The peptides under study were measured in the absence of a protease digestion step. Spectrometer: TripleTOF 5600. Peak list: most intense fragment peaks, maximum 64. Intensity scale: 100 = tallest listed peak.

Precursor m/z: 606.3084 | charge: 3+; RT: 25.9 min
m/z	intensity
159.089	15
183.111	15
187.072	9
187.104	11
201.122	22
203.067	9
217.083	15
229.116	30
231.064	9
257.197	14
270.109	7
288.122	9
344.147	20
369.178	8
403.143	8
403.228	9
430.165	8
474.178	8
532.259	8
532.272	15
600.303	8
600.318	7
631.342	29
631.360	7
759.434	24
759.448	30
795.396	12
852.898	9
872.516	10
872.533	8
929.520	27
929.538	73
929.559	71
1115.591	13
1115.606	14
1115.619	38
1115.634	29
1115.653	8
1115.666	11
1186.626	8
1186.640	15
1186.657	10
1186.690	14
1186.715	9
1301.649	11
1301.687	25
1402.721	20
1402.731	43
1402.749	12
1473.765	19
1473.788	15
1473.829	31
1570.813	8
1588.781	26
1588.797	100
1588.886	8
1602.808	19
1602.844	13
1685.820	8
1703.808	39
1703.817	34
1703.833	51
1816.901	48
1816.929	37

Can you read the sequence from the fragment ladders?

The 3+ precursor ion, m/z 606.3084, has neutral mass 1815.903 Da.

y ions in order from the C-terminus, measured from water plus a proton (19.018):
y(n) 403.228: +384.210 = residues not identified by this step
y(n) 532.272: +129.044 = E
y(n) 631.342: +99.070 = V
y(n) 759.434: +128.092 = K
y(n) 872.516: +113.082 = L/I
y(n) 929.538: +57.022 = G
y(n) 1115.619: +186.081 = W
y(n) 1186.657: +71.038 = A
y(n) 1301.687: +115.030 = D
y(n) 1402.731: +101.044 = T
y(n) 1473.765: +71.034 = A
y(n) 1588.797: +115.032 = D
y(n) 1703.817: +115.020 = D
Last y ion to whole peptide (MH+): 113.09 = L/I

b-ion ladder, read starting at the N-terminus, from a single proton (1.007):
b2 229.116: +228.109 = a gap, perhaps D + L/I, or E + V, or M + P
b3 344.147: +115.031 = D

Result: LDDATDAWGLKVE(384.210 Da), incomplete where a mass is shown. Mass does not tell L from I, so L stands for either.

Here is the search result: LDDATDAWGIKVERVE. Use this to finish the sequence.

384.210: RVE, 384.212 by calculation
The whole peptide comes to 1815.900 Da, against 1815.903 measured.

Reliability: very high
Peak annotations: [(159.089, "immonium W"), (187.072, "internal DA"), (201.122, "a2+"), (203.067, "internal DD-CO"), (217.083, "internal TD"), (229.116, "b2+"), (231.064, "internal DD"), (270.109, "internal DAT-H2O"), (288.122, "internal DAT"), (344.147, "b3+"), (403.143, "internal DDAT"), (403.228, "y3+"), (430.165, "internal DAWG"), (532.272, "y4+"), (600.303, "parent-H2O+++"), (631.342, "y5+"), (759.434, "y6+"), (872.516, "y7+"), (929.538, "y8+"), (1115.619, "y9+"), (1186.657, "y10+"), (1301.687, "y11+"), (1402.731, "y12+"), (1473.765, "y13+"), (1588.797, "y14+"), (1685.820, "y15-H2O+"), (1703.817, "y15+"), (1816.901, "parent+")]